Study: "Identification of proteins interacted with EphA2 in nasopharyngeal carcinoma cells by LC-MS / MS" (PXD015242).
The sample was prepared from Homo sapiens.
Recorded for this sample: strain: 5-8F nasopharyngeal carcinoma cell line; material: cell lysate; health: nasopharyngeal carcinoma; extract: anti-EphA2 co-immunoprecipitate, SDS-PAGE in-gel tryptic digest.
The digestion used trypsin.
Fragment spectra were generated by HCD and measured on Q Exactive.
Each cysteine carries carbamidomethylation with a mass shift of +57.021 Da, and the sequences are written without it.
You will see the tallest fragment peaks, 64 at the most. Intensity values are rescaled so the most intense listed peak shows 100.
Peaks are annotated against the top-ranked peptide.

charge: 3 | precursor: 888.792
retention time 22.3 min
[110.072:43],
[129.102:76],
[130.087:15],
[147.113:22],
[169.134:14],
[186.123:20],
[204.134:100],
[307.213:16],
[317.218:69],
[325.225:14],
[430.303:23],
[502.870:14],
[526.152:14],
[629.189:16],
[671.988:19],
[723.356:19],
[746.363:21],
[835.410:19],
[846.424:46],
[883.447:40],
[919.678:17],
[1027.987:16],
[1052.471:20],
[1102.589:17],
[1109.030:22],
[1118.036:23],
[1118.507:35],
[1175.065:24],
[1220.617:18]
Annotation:
m/z 147.113: y_1
m/z 204.134: y_2
m/z 317.218: y_3
m/z 430.303: y_4
m/z 1102.589: y_10
m/z 325.225: b_3
m/z 1118.036: b_21(2+)
m/z 129.102: y_1-18
m/z 130.087: y_1-17
m/z 186.123: y_2-18
m/z 307.213: b_3-18
m/z 1109.030: b_21-18(2+)
m/z 110.072: H immonium
Sequence: KPVGEVHSQFSTGHANSPCTIIIGK, probability 0.90
Share of listed intensity explained: 57%
Organism: Homo sapiens
Precursor neutral mass: 2663.354 Da